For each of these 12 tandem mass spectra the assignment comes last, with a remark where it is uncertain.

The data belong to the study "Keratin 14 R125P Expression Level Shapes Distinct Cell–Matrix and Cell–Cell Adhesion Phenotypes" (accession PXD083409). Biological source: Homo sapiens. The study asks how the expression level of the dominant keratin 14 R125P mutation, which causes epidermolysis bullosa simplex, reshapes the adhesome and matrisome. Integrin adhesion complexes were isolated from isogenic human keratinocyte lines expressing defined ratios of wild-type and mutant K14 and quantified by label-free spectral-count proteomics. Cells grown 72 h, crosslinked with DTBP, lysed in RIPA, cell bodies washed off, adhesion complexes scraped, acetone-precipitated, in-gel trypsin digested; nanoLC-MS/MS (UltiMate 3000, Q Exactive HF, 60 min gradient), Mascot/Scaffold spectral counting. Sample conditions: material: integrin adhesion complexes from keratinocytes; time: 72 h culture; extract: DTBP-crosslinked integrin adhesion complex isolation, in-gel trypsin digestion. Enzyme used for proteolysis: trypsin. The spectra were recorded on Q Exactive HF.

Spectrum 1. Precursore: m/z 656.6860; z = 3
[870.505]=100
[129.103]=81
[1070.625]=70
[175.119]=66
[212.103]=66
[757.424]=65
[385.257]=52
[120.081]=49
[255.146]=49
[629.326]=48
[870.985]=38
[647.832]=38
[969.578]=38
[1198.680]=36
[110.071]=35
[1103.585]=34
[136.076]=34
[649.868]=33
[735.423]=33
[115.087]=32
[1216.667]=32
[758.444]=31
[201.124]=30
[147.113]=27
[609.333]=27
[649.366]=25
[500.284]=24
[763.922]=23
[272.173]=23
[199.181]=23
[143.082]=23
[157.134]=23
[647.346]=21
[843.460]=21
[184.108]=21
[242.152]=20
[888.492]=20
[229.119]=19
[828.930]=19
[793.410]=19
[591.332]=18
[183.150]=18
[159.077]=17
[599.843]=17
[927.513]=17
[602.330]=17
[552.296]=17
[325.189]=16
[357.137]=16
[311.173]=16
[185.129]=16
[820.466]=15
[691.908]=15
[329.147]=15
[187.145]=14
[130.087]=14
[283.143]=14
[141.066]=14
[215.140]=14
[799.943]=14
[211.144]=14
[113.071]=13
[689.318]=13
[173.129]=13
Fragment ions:
113.071,internal-AS(-h2o)-CO
115.087,a2
141.066,internal-AS(-h2o)
143.082,b2
157.134,internal-AL-CO
159.077,internal-AS
173.129,internal-TV-CO
175.119,y1
183.150,internal-LP-CO
184.108,a3
185.129,internal-AL
201.124,internal-TV
211.144,internal-LP
212.103,b3
229.119,internal-DL
242.152,internal-LQ
255.146,y2-NH3
272.173,y2
283.143,b4
385.257,y3
500.284,y4
591.332,y10-NH3²⁺
599.843,y10²⁺
629.326,y5
691.908,y12²⁺
735.423,y13²⁺
757.424,y6
799.943,y14²⁺
843.460,y15²⁺
870.505,y7
969.578,y8
1070.625,y9
1198.680,y10
Candidates, best first: {"AAS(-h2o)ASESALQTVIKEDLPR": 0.75, "AASAS(-h2o)ESALQTVIKEDLPR": 0.05, "none of these": 0.20}
Localization is not certain.

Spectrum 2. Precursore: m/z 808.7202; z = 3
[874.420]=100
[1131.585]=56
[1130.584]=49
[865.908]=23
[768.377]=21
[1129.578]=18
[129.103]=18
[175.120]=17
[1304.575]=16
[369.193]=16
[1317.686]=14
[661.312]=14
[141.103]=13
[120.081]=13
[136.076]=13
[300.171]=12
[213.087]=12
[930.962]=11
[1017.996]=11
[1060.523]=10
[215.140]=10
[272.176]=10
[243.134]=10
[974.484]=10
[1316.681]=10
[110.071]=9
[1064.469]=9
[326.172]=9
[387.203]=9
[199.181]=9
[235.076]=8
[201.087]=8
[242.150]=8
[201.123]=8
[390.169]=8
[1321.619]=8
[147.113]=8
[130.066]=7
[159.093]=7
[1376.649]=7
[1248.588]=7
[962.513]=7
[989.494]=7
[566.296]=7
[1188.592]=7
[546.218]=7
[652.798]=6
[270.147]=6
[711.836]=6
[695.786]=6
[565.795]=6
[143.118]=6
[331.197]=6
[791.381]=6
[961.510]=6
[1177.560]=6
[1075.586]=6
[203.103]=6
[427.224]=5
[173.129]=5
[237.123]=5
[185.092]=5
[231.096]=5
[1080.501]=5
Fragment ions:
120.081,imm. F
175.120,y1
215.140,a2
243.134,b2
326.172,b3-CH4SO
390.169,b3
546.218,b5-H2O
652.798,y11-NH3²⁺
661.312,y11²⁺
711.836,y12²⁺
768.377,y13²⁺
865.908,y15-NH3²⁺
874.420,y15²⁺
930.962,y16²⁺
974.484,y17²⁺
1017.996,y18²⁺
1304.575,y11-NH3
1321.619,y11
Candidates, best first: {"LEM(ox)SSLPDLTPTFNKLC(cam)GNS(fo)R": 0.25, "LEM(ox)SSLPDLTPT(fo)FNKLC(cam)GNSR": 0.10, "none of these": 0.65}
Localization is not certain.

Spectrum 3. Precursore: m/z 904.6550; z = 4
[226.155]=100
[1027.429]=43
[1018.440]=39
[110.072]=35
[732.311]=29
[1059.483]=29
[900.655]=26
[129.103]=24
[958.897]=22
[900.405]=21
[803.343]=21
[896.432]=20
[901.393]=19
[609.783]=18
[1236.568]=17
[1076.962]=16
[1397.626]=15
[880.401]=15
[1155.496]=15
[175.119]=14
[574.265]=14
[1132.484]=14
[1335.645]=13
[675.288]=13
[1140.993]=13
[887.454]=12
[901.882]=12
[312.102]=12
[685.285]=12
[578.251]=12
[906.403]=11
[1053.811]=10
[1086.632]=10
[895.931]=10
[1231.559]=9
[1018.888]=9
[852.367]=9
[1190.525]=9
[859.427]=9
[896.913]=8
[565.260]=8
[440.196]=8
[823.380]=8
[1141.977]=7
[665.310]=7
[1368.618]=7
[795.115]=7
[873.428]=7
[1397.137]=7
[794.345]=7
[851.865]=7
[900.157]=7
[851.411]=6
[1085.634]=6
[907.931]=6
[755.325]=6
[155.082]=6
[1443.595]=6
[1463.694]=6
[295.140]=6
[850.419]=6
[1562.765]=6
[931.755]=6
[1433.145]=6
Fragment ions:
110.072,imm. H
155.082,internal-PG
175.119,y1
226.155,internal-PK
312.102,b3
440.196,b4
574.265,b13-H2O²⁺
578.251,y10²⁺
609.783,b14-H2O²⁺
665.310,b7
675.288,y5
685.285,y17³⁺
732.311,y6
803.343,y7
823.380,b9
850.419,b18²⁺
880.401,b10
900.157,parent-H2O⁴⁺
900.405,parent-NH3⁴⁺
900.655,parent-NH3⁴⁺ M+1
901.393,y15²⁺
907.931,b19²⁺
931.755,y25³⁺
958.897,y16²⁺
1018.440,y9
1027.429,y17²⁺
1059.483,y30³⁺
1076.962,y18²⁺
1132.484,y19-NH3²⁺
1140.993,y19²⁺
1155.496,y10
1190.525,y20²⁺
1236.568,b14
1335.645,b15
1368.618,y24²⁺
1397.137,y25²⁺
1397.626,y25²⁺ M+1
1443.595,y12
1463.694,b16
1562.765,b17
Candidates, best first: {"C(pyrocam)APKPGASAGPSTAVQVHDVC(cam)VC(cam)QHNTAGPNC(cam)ER": 0.70, "none of these": 0.30}

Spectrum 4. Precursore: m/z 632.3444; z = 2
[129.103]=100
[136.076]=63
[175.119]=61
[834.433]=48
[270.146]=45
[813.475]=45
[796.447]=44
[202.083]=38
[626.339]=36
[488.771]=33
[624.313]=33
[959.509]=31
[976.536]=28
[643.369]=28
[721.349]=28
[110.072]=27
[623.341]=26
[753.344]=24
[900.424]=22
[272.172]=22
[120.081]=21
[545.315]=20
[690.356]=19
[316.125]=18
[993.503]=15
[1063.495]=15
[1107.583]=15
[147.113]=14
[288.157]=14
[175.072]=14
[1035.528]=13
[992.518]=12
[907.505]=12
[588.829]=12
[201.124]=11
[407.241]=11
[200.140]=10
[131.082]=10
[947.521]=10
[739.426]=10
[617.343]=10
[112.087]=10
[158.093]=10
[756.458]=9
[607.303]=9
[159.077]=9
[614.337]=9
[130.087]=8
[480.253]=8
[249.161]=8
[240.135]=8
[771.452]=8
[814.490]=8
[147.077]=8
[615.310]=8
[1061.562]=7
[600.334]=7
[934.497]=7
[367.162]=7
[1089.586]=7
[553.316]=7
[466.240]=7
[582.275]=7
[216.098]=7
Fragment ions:
112.087,imm. R-NH3
131.082,internal-AS-CO
136.076,imm. Y
147.077,a2
158.093,y1-NH3
159.077,internal-AS
175.072,b2
175.119,y1
201.124,internal-SL
216.098,internal-GAS
270.146,b3-H2O
272.172,y2
288.157,b3
407.241,y8²⁺
480.253,y9-NH3²⁺
488.771,y9²⁺
545.315,y10²⁺
588.829,y11²⁺
623.341,parent-H2O²⁺
626.339,y6-NH3
643.369,y6
739.426,y7-NH3
756.458,y7
796.447,y8-NH3
813.475,y8
959.509,y9-NH3
976.536,y9
992.518,b10
1089.586,b11
Candidates, best first: {"SSLYGLGASRPR": 0.99}

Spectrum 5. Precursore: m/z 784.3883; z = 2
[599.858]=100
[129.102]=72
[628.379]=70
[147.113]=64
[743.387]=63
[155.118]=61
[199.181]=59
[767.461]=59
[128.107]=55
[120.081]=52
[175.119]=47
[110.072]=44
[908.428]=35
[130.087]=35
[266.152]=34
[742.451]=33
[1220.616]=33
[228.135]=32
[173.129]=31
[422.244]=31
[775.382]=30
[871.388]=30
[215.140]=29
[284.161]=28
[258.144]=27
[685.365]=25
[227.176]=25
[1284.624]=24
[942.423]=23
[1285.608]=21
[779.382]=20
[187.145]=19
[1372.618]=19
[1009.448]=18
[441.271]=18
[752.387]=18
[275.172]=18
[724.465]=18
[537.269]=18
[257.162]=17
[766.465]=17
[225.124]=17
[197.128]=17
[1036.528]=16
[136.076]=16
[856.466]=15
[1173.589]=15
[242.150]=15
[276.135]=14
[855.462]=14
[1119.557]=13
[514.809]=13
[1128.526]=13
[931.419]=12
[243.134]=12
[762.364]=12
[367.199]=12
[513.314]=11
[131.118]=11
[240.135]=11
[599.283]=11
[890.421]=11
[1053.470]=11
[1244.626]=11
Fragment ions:
120.081,imm. F
128.107,a1
129.102,y1-H2O
130.087,y1-NH3
147.113,y1
257.162,y2-H2O
258.144,y2-NH3
266.152,b2-H2O
275.172,y2
284.161,b2
367.199,b3-H2O
422.244,y3
537.269,y4
752.387,parent-CH4SO²⁺
762.364,y6-NH3
775.382,parent-H2O²⁺
779.382,y6
890.421,y7-H2O
908.428,y7
1036.528,y8
1128.526,b9-H2O
1220.616,y10-CH4SO
1284.624,y10
Candidates, best first: {"(ac)-LQTM(ox)KEELDFQK": 0.90}

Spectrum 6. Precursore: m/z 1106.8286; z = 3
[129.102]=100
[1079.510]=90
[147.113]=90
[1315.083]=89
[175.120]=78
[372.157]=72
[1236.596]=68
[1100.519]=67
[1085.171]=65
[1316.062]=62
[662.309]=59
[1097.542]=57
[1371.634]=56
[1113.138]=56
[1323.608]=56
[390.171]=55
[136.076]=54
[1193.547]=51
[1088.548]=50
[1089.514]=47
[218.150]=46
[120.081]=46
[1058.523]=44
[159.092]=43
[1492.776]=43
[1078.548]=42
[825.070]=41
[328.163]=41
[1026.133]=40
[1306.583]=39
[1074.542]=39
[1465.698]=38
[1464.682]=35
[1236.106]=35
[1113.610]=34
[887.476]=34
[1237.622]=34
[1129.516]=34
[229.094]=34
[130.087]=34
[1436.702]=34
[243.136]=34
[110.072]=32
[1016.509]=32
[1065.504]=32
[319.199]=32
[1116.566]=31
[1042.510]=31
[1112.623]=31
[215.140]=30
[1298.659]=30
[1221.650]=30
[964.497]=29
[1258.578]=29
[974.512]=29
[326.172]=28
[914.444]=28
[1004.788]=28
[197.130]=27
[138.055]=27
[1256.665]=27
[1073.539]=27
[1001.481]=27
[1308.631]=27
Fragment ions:
120.081,imm. F
129.102,y1-H2O
130.087,y1-NH3
147.113,y1
159.092,imm. W
215.140,a2
218.150,y2
243.136,b2
319.199,y3
326.172,b3-CH4SO
372.157,b3-H2O
390.171,b3
662.309,y11²⁺
1042.510,b8-H2O
1085.171,parent-CH4SO³⁺
1193.547,y20²⁺
1306.583,y11-NH3
1315.083,y22²⁺
1323.608,y11
1371.634,y23²⁺
1464.682,y24²⁺
Candidates, best first: {"ELM(ox)WLNEKEEEEVGFDWSDRNTNMTAK isolated at M+1": 0.90}

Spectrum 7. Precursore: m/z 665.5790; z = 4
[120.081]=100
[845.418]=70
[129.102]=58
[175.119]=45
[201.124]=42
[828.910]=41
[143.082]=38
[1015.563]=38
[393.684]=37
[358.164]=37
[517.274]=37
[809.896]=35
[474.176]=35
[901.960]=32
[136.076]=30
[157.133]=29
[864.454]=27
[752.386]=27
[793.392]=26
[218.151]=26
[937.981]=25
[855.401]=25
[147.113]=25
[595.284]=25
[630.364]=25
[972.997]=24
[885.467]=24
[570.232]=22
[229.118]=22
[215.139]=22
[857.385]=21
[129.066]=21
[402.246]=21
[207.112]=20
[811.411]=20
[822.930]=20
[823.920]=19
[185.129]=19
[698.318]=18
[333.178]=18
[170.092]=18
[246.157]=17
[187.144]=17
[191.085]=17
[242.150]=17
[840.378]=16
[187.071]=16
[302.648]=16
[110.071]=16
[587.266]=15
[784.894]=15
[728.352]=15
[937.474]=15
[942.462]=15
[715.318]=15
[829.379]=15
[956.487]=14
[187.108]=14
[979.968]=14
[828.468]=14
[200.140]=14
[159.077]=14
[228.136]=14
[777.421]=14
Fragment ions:
129.102,y1-H2O
147.113,y1
200.140,y2-H2O
201.124,y2-NH3
218.151,y2
333.178,y3
474.176,b4
570.232,b5-NH3
587.266,b5
715.318,b6
752.386,y13²⁺
809.896,y14²⁺
840.378,b8-NH3
845.418,y15²⁺
857.385,b8
901.960,y16²⁺
937.474,y17²⁺
937.981,y17²⁺ M+1
972.997,y18²⁺
Candidates, best first: {"QC(cam)ANLQAAIADAEQRGEMALK(cam)DAK": 0.30, "none of these": 0.70}

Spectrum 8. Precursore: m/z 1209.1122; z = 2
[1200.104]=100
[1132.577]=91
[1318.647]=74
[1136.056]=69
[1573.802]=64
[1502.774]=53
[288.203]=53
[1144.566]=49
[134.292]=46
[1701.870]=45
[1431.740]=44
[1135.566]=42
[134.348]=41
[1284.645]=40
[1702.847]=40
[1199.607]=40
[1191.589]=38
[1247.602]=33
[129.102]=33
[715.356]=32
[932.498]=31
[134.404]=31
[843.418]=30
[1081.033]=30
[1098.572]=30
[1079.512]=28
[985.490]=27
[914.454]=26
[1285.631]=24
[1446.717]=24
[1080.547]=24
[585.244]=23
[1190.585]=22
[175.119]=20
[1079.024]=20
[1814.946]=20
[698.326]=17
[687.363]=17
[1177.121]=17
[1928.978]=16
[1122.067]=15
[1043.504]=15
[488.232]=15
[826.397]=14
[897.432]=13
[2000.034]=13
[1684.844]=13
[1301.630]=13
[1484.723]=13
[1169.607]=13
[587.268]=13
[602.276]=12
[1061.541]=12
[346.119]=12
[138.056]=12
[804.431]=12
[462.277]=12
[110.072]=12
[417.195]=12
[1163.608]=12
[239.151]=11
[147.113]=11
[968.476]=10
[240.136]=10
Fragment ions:
129.102,y1-H2O
147.113,y1
239.151,b2-H2O
240.136,b2-NH3
346.119,internal-C(cam)AN
417.195,b3
462.277,y4
488.232,b4
585.244,b5-NH3
602.276,b5
687.363,a6
698.326,b6-NH3
715.356,b6
804.431,y7
826.397,b7-NH3
843.418,b7
897.432,b8-NH3
914.454,b8
932.498,y8
968.476,b9-NH3
985.490,b9
1043.504,b19²⁺
1061.541,y9
1079.024,b20²⁺
1080.547,y20²⁺
1098.572,b10
1132.577,y10
1135.566,b21²⁺
1136.056,y21-NH3²⁺
1144.566,y21²⁺
1169.607,b11
1199.607,parent-H2O²⁺
1200.104,parent-NH3²⁺
1247.602,y11
1284.645,b12
1301.630,y12-NH3
1318.647,y12
1431.740,y13
1484.723,b14
1502.774,y14
1573.802,y15
1684.844,y16-NH3
1701.870,y16
1814.946,y17
1928.978,y18
2000.034,y19
Candidates, best first: {"KQC(cam)ANLQAAIADAEQRGEMALK isolated at M+1": 0.99}

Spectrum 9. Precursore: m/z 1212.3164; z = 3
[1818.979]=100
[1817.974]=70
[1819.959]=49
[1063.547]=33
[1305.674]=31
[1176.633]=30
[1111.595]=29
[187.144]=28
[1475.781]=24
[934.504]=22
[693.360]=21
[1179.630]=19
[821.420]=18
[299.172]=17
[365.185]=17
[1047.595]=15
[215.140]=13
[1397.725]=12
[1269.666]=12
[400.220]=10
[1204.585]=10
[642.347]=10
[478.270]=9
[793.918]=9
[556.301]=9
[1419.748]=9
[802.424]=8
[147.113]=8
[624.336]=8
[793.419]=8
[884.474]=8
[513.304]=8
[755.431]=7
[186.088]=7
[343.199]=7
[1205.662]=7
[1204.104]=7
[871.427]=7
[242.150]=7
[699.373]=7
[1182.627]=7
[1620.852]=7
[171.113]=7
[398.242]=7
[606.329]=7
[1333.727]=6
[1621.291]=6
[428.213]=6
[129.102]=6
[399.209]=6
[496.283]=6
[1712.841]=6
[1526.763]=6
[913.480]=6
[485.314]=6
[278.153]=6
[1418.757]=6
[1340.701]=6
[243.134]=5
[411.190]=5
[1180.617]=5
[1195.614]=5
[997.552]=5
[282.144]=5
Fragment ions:
129.102,y1-H2O
147.113,y1
400.220,b7²⁺
884.474,y16²⁺
Candidates, best first: {"KLLEGEETRFSTFAGSITGPLYTHRPPITISSK isolated at M+1": 0.60, "none of these": 0.40}

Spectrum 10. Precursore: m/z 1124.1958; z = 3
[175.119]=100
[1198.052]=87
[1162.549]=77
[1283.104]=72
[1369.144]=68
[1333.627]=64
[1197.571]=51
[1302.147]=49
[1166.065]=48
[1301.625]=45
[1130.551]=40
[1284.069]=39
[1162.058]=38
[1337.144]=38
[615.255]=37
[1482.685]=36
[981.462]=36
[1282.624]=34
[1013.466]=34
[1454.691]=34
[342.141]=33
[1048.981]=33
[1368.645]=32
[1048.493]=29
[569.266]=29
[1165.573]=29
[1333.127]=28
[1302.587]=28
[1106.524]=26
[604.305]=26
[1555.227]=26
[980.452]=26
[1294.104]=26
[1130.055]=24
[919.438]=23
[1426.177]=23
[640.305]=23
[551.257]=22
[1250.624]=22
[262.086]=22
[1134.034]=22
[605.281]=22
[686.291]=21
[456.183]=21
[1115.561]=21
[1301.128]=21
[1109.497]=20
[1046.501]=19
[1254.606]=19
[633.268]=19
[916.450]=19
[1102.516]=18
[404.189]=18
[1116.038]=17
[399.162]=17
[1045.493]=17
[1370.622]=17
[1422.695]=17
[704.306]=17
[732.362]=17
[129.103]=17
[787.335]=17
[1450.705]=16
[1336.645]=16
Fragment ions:
175.119,y1
640.305,y11²⁺
1115.561,y10-NH3
1282.624,b12-NH3
1370.622,y24-NH3²⁺
Candidates, best first: {"(fo)-VVAQSTNSEEIIEGEYNTVM(ox)LAIGRDAC(cam)TR": 0.10, "VVAQS(fo)TNSEEIIEGEYNTVM(ox)LAIGRDAC(cam)TR": 0.10, "VVAQSTNS(fo)EEIIEGEYNTVM(ox)LAIGRDAC(cam)TR": 0.05, "VVAQSTNSEEIIEGEYNT(fo)VM(ox)LAIGRDAC(cam)TR": 0.05, "none of these": 0.70}
Localization is not certain.

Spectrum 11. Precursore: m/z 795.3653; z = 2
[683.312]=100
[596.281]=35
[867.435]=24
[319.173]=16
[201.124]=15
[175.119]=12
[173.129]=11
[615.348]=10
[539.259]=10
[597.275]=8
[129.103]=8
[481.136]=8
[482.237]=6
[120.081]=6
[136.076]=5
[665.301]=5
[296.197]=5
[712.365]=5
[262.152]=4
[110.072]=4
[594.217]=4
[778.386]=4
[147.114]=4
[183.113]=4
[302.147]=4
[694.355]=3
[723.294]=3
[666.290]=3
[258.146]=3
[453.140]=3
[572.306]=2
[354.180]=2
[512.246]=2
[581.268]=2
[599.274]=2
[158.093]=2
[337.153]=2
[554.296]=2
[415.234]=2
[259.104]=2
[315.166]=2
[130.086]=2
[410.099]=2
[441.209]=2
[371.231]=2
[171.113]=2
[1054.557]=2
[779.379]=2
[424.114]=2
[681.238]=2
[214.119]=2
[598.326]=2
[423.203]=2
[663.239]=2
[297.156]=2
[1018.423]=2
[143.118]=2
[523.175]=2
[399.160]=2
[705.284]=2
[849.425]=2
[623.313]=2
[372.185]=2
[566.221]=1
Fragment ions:
136.076,imm. Y
143.118,internal-IG-CO
158.093,y1-NH3
171.113,internal-IG
173.129,a2
175.119,y1
183.113,b2-H2O
201.124,b2
258.146,internal-SIG
259.104,internal-GGGS
262.152,y2
296.197,b3-H2O
302.147,y3-NH3
315.166,internal-SIGG
319.173,y3
371.231,b4
482.237,y4
539.259,y5
554.296,b7-H2O
572.306,b7
596.281,y6
665.301,y7-H2O
666.290,y7-NH3
683.312,y7
705.284,b8-H2O
723.294,b8
778.386,y8-H2O
849.425,y9-H2O
867.435,y9
1018.423,y10
Candidates, best first: {"ISIGGGSC(triox)AISGGYGSR": 0.90}

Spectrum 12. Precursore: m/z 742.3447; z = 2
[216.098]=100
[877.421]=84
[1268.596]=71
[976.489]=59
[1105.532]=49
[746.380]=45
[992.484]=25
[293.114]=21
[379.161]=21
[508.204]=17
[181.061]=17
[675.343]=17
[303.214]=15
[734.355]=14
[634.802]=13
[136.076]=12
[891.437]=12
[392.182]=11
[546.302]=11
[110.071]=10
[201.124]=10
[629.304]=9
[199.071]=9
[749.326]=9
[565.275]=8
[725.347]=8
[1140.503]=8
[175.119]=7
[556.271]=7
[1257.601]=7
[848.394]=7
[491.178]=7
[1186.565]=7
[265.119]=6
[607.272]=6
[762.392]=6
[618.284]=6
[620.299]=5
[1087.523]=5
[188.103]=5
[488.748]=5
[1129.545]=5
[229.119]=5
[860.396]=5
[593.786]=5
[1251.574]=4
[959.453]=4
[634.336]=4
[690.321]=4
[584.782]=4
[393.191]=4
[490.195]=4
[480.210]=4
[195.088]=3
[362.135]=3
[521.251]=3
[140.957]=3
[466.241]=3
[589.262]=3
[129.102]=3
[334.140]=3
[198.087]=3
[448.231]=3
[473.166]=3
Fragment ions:
129.102,y1-H2O
136.076,imm. Y
188.103,a2
198.087,b2-H2O
199.071,b2-NH3
201.124,internal-EV-CO
216.098,b2
229.119,internal-EV
265.119,internal-YE-CO
293.114,internal-YE
303.214,y2
362.135,b3-NH3
379.161,b3
392.182,internal-YEV
480.210,a4
488.748,y8²⁺
490.195,b4-H2O
491.178,b4-NH3
508.204,b4
546.302,y4
589.262,b5-H2O
607.272,b5
634.802,y10²⁺
675.343,y5
690.321,y11-NH3²⁺
746.380,y6
860.396,y7-NH3
877.421,y7
976.489,y8
1087.523,y9-H2O
1105.532,y9
1251.574,y10-NH3
1268.596,y10
Candidates, best first: {"SQYEVMAEQN(deam)RK": 0.90, "SQYEVMAEQ(deam)NRK": 0.10}
Localization is not certain.